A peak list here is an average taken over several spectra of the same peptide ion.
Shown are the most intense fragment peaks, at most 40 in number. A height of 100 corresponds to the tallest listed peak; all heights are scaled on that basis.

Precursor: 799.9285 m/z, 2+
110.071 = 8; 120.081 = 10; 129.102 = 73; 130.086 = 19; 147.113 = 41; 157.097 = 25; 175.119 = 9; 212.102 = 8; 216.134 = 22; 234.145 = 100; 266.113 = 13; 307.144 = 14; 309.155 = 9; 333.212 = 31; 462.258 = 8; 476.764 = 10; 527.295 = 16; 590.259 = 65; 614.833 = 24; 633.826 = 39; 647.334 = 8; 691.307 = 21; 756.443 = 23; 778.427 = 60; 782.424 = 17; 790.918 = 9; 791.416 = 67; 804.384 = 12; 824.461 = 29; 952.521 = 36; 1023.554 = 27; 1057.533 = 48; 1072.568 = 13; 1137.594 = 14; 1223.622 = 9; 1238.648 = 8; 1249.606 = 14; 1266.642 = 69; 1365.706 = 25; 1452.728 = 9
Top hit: [Carbamyl]-LVDRPTVQANEVSK
Estimated probability: 99%
Molecular formula: C67H115N21O24 | Protein match: G/U mismatch-specific DNA glycosylase (mug, P0A9H1) | Stretches of unproven order: V2-D3, P5-V7
Assignments: a1 at 129.10, y1-NH3 at 130.09, y1 at 147.11, b1 at 157.10, y2-H2O at 216.13, y2 at 234.15, y3 at 333.21, y4 at 462.26, b8++ at 476.76, b4 at 527.30, y11++ at 614.83, b11++ at 633.83, y6 at 647.33, p-H2O++ at 790.92, p-NH3++ at 791.42, b7 at 824.46, b8 at 952.52, b9 at 1023.55, y10 at 1072.57, b10 at 1137.59, a11 at 1238.65, b11-NH3 at 1249.61, b11 at 1266.64, b12 at 1365.71, b13 at 1452.73

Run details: Taxon: Escherichia coli. Fragmentation used: HCD.